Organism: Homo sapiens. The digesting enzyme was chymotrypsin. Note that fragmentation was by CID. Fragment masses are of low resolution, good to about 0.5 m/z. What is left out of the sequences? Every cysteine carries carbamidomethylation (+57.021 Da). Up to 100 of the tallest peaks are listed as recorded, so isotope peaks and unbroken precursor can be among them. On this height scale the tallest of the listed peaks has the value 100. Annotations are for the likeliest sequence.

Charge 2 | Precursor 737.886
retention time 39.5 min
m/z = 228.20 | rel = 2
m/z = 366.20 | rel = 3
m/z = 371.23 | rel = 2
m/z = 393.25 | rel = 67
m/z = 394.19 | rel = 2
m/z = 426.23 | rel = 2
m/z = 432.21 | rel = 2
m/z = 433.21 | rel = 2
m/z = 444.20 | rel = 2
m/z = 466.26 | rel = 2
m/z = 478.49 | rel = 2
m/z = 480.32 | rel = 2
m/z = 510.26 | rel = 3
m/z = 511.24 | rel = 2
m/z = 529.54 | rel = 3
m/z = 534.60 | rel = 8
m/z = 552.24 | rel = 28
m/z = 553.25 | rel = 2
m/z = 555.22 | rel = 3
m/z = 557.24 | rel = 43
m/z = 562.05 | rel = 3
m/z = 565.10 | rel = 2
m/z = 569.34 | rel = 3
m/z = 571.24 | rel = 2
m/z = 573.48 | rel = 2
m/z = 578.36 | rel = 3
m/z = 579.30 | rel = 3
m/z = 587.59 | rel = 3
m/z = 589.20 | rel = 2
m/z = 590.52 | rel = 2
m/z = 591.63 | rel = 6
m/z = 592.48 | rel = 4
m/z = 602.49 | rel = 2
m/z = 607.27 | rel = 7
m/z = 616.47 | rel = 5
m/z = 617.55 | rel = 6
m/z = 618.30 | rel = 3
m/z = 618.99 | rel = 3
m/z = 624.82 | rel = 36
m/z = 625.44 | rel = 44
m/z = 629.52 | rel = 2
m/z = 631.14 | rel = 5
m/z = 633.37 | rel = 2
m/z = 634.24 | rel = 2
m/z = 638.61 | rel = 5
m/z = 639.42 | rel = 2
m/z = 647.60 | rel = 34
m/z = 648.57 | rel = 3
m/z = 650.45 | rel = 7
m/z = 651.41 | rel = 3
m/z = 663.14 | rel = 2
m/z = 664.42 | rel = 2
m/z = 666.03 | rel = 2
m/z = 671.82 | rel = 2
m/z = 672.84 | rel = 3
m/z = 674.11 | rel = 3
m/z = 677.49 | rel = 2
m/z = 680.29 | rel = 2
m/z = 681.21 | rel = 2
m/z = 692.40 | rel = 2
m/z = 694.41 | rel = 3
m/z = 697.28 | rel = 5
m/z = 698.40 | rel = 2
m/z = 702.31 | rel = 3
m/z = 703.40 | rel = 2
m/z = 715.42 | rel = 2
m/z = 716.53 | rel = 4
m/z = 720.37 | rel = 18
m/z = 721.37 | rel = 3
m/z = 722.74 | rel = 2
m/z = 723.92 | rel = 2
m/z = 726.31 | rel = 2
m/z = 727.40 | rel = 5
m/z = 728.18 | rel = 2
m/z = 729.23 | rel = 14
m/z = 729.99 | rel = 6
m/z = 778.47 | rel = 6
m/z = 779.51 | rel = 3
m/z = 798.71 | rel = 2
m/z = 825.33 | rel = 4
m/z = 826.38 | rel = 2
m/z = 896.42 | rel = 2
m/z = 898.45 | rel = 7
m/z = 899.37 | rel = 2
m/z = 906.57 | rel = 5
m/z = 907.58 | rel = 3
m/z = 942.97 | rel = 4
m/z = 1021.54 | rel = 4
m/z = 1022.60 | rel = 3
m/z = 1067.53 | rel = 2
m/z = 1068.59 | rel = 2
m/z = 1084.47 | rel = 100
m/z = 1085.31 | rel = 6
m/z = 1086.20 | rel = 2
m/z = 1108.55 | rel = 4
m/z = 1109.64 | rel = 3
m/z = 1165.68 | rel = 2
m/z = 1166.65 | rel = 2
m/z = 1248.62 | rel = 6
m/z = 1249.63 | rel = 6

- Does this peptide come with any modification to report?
  No reportable modification.

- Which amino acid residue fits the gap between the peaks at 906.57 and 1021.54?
  Measured gap 114.97 versus residue mass 115.03: a match to aspartate (D).

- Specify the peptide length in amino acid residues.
  Residues: 13.

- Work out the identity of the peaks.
  569.34,y5+
697.28,y6+ +Q
825.33,y7+ +Q
896.42,y8+ +A
1248.62,y11+ +PRV
624.82,y11++
650.45,b6+
778.47,b7+ +Q
906.57,b8+ +Q
1021.54,b9+ +D
1108.55,b10+ +S
1165.68,b11+ +G
647.60,b12++ +Q
552.24,y5-NH3+
729.23,parent-H2O++
553.25,y5-NH3+ isotope
651.41,b6+ isotope
698.40,y6+ isotope
779.51,b7+ isotope
826.38,y7+ isotope
907.58,b8+ isotope
1022.60,b9+ isotope
1166.65,b11+ isotope
1249.63,y11+ isotope

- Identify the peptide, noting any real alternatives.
  1. IIPRVAQQDSGQY	confident, 99%